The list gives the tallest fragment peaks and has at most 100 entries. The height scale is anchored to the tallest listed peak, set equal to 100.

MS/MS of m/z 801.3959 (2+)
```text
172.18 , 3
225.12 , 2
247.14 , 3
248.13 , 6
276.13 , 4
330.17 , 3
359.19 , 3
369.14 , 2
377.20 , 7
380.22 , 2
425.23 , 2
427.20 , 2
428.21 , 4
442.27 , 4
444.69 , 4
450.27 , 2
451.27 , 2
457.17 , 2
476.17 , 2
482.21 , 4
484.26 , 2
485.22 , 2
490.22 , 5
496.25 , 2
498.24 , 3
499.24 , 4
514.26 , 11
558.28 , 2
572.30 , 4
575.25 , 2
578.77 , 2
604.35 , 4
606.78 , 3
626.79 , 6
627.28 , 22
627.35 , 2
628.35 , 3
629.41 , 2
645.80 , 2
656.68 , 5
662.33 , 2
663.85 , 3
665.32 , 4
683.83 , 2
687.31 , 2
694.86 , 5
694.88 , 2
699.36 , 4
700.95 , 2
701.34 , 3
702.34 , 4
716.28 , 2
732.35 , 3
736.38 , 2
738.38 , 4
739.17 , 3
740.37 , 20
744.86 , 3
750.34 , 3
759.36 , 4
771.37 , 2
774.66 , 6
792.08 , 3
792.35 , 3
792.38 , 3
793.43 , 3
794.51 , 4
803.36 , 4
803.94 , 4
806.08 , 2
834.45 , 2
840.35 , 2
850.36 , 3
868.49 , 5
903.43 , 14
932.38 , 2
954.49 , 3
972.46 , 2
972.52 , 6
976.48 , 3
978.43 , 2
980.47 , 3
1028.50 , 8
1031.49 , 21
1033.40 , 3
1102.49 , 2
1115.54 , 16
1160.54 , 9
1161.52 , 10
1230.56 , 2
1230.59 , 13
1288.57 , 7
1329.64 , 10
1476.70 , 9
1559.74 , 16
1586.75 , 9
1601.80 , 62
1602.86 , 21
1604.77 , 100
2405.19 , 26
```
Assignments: 427.20: y3 +HDR, 498.24: y4 +A, 627.28: y5 +E, 740.37: y6 +L, 903.43: y7 +Y, 1031.49: y8 +Q, 1160.54: y9 +E, 1288.57: y10 +Q, 701.34: y11++ +L, 744.86: y12++ +S, 699.36: b6, 425.23: b4-NH3, 792.38: parent-H2O++
Candidate peptides:
#1 LSLQEQYLEAHDR (prob. 0.99)
Calculated mass: 1600.7845 Da
Protein match: Nuclear autoantigenic sperm protein (Nasp, Q99MD9)
Location: 555-567
Observed mass: 1600.777 Da

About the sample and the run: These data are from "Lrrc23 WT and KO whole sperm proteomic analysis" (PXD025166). Origin (species): Mus musculus. Sample conditions: material: sperm; genotype: wild type; extract: urea lysate, trypsin digest. Digestion was done with trypsin. Instrument: timsTOF Pro.